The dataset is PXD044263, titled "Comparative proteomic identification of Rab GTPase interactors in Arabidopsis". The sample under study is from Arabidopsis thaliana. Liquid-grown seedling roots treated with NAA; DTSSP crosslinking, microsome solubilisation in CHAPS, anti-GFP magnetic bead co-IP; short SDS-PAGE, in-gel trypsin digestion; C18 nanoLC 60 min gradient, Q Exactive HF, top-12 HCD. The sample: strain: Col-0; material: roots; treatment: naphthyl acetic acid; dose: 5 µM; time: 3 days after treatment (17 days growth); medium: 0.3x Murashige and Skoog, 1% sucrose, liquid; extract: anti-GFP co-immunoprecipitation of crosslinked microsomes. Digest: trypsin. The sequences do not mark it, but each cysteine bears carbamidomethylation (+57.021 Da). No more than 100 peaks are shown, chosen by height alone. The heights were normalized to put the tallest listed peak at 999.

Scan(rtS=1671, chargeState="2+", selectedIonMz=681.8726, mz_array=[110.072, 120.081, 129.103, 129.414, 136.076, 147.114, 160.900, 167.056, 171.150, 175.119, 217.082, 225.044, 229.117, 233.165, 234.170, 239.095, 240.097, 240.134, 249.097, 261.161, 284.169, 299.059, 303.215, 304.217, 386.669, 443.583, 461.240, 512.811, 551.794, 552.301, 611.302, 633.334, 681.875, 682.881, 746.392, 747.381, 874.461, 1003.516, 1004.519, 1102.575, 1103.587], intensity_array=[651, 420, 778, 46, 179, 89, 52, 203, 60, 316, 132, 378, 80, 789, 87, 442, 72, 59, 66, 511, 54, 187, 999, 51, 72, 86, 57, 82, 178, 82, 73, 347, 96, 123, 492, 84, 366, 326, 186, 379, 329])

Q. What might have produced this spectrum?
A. FIVEKAEQDKR [very high, 99%]

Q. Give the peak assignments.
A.
175.119: y1
303.215: y2
746.392: y6
874.461: y7
1003.516: y8
1102.575: y9
551.794: y9++
261.161: b2
233.165: a2
681.875: precursor++
229.117: VE internal
120.081: immonium F
234.170: a2 13C
304.217: y2 13C
552.301: y9++ 13C
1004.519: y8 13C
1103.587: y9 13C